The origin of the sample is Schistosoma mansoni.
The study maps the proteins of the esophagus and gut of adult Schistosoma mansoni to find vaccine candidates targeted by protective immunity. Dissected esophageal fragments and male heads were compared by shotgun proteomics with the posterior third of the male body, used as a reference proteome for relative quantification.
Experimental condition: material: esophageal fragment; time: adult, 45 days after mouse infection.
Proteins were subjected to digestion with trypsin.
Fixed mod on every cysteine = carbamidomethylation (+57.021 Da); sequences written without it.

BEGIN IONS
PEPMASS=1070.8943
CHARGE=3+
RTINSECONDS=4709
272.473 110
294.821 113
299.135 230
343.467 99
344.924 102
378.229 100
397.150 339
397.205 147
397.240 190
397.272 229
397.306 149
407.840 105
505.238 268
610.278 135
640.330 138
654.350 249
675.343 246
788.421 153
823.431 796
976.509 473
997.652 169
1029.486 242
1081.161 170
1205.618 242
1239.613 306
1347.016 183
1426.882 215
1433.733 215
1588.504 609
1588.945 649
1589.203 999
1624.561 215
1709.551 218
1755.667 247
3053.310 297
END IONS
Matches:
* EIPSNIPLPPYITNEVDLTQSTIAVQSDR, probability 90%
Mods: none
Formula: C141H228N36O49
Monoisotopic mass: 3209.6456 Da
Mass error: +4.8 ppm
Cleavages seen: 7 of 28
Protein match: Methionine aminopeptidase (A0A5K4F1Q3)
Organism: Schistosoma mansoni
Measured neutral mass: 3209.661 Da
Residues whose order the peaks leave open: E1-I6, P7-V16, D17-L18, T19-Q20, S21-T22, A24-V25, Q26-R29
Identified fragments:
y4+ 505.238
b6+ 654.350
y6+ 675.343
y7+ 788.421
y9+ 976.509
y11+ 1205.618
y13+ 1433.733